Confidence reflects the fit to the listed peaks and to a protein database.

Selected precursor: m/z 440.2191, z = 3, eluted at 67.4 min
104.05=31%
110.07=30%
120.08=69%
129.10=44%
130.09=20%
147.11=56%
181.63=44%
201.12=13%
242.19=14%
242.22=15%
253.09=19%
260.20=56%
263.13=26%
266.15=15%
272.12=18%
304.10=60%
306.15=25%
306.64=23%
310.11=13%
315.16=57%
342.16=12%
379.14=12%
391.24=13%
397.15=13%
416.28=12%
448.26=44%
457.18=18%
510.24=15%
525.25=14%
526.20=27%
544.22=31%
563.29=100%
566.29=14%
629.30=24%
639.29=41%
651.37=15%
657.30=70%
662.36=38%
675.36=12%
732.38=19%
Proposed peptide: FGHDSLVDGMLK, confident
Modifications: none
Molecular formula: C58H91N15O18S
Theoretical neutral mass: 1317.6387 Da
Error: -2.5 ppm
Share of listed intensity explained: 73%
Bonds covered: 9 of 11
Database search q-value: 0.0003
Neutral mass: 1317.635 Da
Identified fragments: imm M (104.05), imm H (110.07), imm F (120.08), y1-H2O (129.10), y1-NH3 (130.09), y1 (147.11), int SL (201.12), y2-H2O (242.19), int HD (253.09), y2 (260.20), int VDG (272.12), int DGM (304.10), int GHD (310.11), b3 (342.16), y3 (391.24), int GHDS (397.15), y4 (448.26), b4 (457.18), b5-H2O (526.20), b5 (544.22), y5 (563.29), a6 (629.30), b6-H2O (639.29), b6 (657.30), y6 (662.36)

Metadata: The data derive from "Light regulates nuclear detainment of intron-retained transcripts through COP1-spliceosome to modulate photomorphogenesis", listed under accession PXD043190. The sample derives from Arabidopsis thaliana. The study asks how light and the E3 ligase COP1 control intron retention and nuclear detainment of intron-retained transcripts through the spliceosome during Arabidopsis seedling photomorphogenesis. For this proteomics part, tagged dominant cop1-6 suppressor proteins (DCS1–DCS6) were immunoprecipitated from overexpression lines, and co-purified proteins were identified to define the DCS interactomes and their links to the spliceosome. Protease for the digest: trypsin. Setup: Orbitrap Fusion, HCD.